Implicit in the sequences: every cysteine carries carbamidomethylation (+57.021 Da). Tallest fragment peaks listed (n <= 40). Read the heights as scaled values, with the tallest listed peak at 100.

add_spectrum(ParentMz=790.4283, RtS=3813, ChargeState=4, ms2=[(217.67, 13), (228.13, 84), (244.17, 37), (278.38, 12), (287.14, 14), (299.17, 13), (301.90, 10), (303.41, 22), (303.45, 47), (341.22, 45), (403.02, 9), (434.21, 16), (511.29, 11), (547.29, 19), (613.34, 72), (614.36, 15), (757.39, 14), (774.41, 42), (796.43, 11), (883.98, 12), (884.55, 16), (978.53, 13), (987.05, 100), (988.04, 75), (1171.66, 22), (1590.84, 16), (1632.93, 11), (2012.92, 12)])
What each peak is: 244.17 (y2+ +PK) | 884.55 (y8+) | 1171.66 (y11+ +TAD) | 1590.84 (y14+ +QYQ) | 987.05 (y18++) | 228.13 (b2+ +NI) | 341.22 (b3+ +I) | 774.41 (b7+) | 978.53 (y18-NH3++) | 757.39 (b7-NH3+) | 287.14 (TNA internal) | 299.17 (NAI internal) | 434.21 (FTNA internal) | 511.29 (PATIQ internal)
First choice: NIIFTNAINGQPATIQYQTADGTILKQPK
How sure: 90%
Next best: nothing close
Protein match: Uncharacterized protein, isoform A (Dvir\GJ15143, B4LQS8)
Neutral mass: 3157.684 Da
Order not shown by the fragments: N1-I2, F4-A7, I8-Q11, P12-I15, Q16-Q18, T19-D21, G22-Q27, P28-K29

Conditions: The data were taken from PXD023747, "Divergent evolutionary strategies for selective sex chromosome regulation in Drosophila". Source organism: Drosophila virilis. Sample conditions: treatment: FLAG pull-down of MSL2vir-FLAG; extract: anti-FLAG affinity purification, on-bead tryptic digest. The peptides result from digestion with trypsin. Instrument used: Q Exactive HF. Fragmentation used: HCD.